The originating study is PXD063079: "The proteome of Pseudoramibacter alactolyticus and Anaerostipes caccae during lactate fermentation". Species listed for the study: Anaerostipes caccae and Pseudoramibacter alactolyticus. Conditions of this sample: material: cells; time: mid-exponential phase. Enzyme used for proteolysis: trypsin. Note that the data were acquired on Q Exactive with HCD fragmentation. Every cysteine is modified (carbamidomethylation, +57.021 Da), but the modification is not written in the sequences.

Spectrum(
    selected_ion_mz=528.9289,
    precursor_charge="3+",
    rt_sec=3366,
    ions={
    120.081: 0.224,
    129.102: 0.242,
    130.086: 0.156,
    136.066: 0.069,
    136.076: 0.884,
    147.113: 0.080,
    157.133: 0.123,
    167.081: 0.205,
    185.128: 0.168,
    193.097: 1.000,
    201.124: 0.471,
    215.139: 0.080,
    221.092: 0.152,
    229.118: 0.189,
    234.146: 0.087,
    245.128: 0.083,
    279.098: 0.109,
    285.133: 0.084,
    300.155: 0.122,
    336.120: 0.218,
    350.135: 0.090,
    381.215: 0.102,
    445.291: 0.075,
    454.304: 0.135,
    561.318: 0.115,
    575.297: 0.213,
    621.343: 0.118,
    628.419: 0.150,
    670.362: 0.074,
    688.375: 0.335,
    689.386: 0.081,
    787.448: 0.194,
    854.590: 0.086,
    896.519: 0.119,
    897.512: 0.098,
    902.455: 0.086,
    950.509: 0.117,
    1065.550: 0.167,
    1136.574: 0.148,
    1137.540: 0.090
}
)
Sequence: GYDLADYVLGHFSK
Confidence: 0.99
Formula: C74H105N17O22 | Monoisotopic mass: 1583.7620 Da | Error: +1.8 ppm | Explained intensity: 78% | Cleavages seen: 11 of 13 | Precursor neutral mass: 1583.765 Da | Residues the ladder does not order: G1-Y2, G10-H11
Fragment ions: 120.081 is imm F | 129.102 is y1-H2O | 130.086 is y1-NH3 | 136.076 is imm Y | 147.113 is y1 | 157.133 is int. LA-CO | 185.128 is int. LA | 193.097 is a2 | 201.124 is int. DL-CO | 221.092 is b2 | 229.118 is int. DL | 234.146 is y2 | 279.098 is int. YD | 285.133 is int. HF | 300.155 is int. DLA | 336.120 is b3 | 350.135 is int. ADY | 381.215 is y3 | 575.297 is y5 | 670.362 is y6-H2O | 688.375 is y6 | 787.448 is y7 | 950.509 is y8 | 1065.550 is y9 | 1136.574 is y10